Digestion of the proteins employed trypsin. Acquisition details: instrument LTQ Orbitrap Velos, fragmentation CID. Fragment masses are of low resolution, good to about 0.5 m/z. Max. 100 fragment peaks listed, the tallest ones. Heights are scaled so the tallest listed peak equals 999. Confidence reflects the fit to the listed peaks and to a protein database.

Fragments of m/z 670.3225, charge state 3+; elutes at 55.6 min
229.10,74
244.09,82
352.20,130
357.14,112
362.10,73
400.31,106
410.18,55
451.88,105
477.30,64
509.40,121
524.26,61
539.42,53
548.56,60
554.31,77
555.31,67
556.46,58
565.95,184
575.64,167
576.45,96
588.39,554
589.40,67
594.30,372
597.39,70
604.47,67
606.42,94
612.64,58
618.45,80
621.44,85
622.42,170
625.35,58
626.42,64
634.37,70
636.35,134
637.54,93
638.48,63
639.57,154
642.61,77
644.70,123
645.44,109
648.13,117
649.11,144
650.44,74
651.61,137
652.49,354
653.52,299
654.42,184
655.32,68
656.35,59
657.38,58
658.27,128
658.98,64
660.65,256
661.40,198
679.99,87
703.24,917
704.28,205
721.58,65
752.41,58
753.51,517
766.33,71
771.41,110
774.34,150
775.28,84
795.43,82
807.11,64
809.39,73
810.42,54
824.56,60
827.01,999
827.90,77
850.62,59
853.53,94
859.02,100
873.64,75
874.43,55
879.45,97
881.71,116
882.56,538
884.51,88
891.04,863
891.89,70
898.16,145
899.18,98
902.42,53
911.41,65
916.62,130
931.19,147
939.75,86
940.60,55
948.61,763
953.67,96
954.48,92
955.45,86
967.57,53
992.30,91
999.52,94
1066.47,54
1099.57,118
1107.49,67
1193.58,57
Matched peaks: [(362.10, "y3"), (477.30, "y4"), (606.42, "y5"), (703.24, "y6"), (352.20, "y6^2"), (774.34, "y7"), (902.42, "y8"), (451.88, "y8^2"), (509.40, "y9^2"), (565.95, "y10^2"), (622.42, "y11^2"), (679.99, "y12^2"), (753.51, "y13^2"), (827.01, "y14^2"), (891.04, "y15^2"), (594.30, "y15^3"), (948.61, "y16^2"), (229.10, "b2"), (357.14, "b3"), (766.33, "b6"), (879.45, "b7"), (992.30, "b8"), (1107.49, "b9"), (554.31, "b9^2"), (618.45, "b10^2"), (824.56, "b14^2"), (859.02, "b15-18^2"), (704.28, "y6+i"), (775.28, "y7+i")]
Candidates, best first: {"LDQFM[Oxidation]DLIDKAPEDSQK": "99%"}
Modified residues: oxidation on M5
Molecular formula: C86H137N21O32S
Monoisotopic mass: 2007.9459 Da
Precursor mass error: -0.1 ppm
Explained intensity: 46%
Cleavages seen: 14 of 16
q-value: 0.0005
Measured neutral mass: 2007.946 Da